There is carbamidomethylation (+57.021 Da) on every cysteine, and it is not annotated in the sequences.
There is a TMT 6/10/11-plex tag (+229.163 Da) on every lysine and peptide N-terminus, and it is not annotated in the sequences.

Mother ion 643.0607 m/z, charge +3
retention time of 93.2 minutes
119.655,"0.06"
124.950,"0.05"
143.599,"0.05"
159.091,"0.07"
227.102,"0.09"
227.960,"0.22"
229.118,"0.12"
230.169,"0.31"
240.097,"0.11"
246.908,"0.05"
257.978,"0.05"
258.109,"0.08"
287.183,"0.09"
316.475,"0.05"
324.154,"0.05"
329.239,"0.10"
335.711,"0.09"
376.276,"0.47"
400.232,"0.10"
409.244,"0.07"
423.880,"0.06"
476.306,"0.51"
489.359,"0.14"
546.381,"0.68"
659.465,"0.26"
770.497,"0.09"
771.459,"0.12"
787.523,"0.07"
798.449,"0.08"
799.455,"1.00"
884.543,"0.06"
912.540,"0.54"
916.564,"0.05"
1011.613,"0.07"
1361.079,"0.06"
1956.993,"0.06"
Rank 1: VFPPELVEQLGIK (99%)
Mods: only the fixed ones; Chemical formula: C86[13C]8H153N17[15N]2O23; Precursor mass error: +0.4 ppm; Explained intensity: 81%; Measured neutral mass: 1926.160 Da
Matched peaks: {"y1": 376.28, "y2": 489.36, "y3": 546.38, "y4": 659.47, "y5": 787.52, "y6": 916.56, "b1": 329.24, "b2": 476.31, "b5": 799.46, "b6": 912.54, "b7": 1011.61, "y5-NH3": 770.50, "a5": 771.46, "a6": 884.54, "int. PE": 227.10, "int. VE": 229.12, "int. EQ-H2O": 240.10, "int. EQ": 258.11, "int. PPE": 324.15, "intact tag": 230.17}

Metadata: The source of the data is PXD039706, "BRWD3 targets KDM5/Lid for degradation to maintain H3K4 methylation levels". The analysed material came from Drosophila melanogaster. The sample: material: embryos; time: 18-24 h after egg laying; extract: anti-HA immunoprecipitation; mixed conditions: BRWD3-HA IP and Oregon-R control IP, 3 replicates each. Digested with trypsin. Instrument and fragmentation method: Orbitrap Fusion, HCD.